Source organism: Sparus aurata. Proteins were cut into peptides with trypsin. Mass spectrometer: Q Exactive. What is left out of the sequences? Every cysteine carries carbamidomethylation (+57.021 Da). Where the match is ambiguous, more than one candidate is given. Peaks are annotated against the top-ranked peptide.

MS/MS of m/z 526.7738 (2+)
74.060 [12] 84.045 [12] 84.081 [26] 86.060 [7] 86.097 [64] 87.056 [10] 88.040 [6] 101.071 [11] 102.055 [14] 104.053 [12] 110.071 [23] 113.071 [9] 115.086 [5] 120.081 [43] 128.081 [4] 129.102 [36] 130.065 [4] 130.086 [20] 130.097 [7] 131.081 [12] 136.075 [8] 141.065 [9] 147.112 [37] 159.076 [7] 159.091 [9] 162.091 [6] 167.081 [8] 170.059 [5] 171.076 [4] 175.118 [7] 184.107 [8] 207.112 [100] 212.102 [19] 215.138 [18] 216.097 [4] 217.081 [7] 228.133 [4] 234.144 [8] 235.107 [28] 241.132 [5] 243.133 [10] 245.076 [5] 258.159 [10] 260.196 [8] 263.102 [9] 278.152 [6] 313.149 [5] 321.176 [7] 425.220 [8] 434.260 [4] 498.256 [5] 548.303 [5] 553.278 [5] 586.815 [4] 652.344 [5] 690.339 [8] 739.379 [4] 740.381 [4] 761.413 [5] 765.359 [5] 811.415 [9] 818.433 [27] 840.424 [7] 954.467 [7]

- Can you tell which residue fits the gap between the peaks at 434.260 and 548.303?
  The spacing of 114.043 matches asparagine (N), whose residue mass is 114.043.

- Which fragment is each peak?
    147.112 y1 +K
  234.144 y2 +S
  321.176 y3 +S
  434.260 y4 +L
  548.303 y5 +N
  761.413 y8 +GGV
  818.433 y9 +G
  235.107 b2 +SF
  129.102 y1-H2O
  130.086 y1-NH3
  207.112 a2
  228.133 internal NL
  84.081 K-NH3 immonium
  86.097 L/I immonium
  87.056 N immonium
  120.081 F immonium

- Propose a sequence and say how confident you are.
  SFGGGVNLSSK
P(correct): 99%
Close rivals: none found

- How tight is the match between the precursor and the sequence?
  Error in ppm: +3.1 (calculated m/z 526.7722).

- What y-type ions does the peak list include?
  y1, y2, y3, y4, y5, y8 and y9.